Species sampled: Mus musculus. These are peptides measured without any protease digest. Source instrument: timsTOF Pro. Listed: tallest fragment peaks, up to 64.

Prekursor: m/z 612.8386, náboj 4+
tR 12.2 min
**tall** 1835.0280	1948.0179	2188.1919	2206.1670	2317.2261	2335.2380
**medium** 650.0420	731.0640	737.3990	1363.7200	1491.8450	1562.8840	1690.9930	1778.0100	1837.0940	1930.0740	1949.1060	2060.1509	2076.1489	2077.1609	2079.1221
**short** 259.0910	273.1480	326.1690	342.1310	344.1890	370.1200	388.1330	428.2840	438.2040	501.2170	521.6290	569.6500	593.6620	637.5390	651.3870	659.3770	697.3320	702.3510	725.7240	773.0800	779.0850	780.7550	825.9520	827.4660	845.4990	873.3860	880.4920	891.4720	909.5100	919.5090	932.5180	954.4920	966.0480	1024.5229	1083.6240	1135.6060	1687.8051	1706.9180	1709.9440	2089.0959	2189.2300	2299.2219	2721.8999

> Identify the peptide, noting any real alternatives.
IEEELGSKAKFAGRSFRNPLAK, confident

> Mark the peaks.
428.28 is y4, 845.50 is y7 +FRN, 932.52 is y8 +S, 1491.85 is y13, 1562.88 is y14 +A, 521.63 is y14(3+), 1778.01 is y16 +SK, 1835.03 is y17 +G, 650.04 is y18(3+) +L, 2077.16 is y19 +E, 2335.24 is y21 +EE, 779.09 is y21(3+), 501.22 is b4, 909.51 is y17-NH3(2+), 966.05 is y18-NH3(2+), 2188.19 is y20-H2O, 2317.23 is y21-H2O, 259.09 is internal-EE, 344.19 is internal-GSKA, 370.12 is internal-EEE-H2O, 388.13 is internal-EEE

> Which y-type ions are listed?
y4, y7, y8, y13, y14, y16, y17, y18, y19 and y21.

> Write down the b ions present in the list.
b4.